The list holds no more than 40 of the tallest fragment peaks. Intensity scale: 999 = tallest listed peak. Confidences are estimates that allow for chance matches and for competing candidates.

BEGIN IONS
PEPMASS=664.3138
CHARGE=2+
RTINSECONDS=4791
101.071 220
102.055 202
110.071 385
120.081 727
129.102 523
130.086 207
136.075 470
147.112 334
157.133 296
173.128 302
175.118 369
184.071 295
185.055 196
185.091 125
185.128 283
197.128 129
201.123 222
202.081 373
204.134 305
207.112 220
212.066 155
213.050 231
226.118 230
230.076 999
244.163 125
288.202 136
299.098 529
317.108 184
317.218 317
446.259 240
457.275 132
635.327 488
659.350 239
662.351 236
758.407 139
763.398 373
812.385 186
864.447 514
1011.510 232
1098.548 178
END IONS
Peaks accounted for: y1 +K 147.11, y2 +G 204.13, y3 +L 317.22, y4 +E 446.26, y6 +CI 662.35, y7 +T 763.40, y8 +T 864.45, y9 +F 1011.51, y10 +S 1098.55, b2 +ND 230.08, b3 +S 317.11, y1-H2O 129.10, y1-NH3 130.09, b2-H2O 212.07, b2-NH3 213.05, b3-H2O 299.10, a2 202.08, immonium E 102.06, immonium F 120.08
ID: NDSFTTCIELGK (0.99)
Calculated mass: 1326.6126 Da
Error: +0.4 ppm
Intensity explained: 57%
Protein: Spectrin beta chain, non-erythrocytic 1 (SPTBN1, Q01082)
Taxon: Homo sapiens

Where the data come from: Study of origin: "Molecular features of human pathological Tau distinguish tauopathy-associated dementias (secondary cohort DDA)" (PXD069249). The sample analysed here came from Homo sapiens. Sample details: material: brain tissue, Brodmann area 39; extract: sarkosyl-insoluble fraction; clinical group: progressive supranuclear palsy. Enzymatic digestion was performed using trypsin. Recorded with HCD fragmentation (instrument: Q Exactive HF).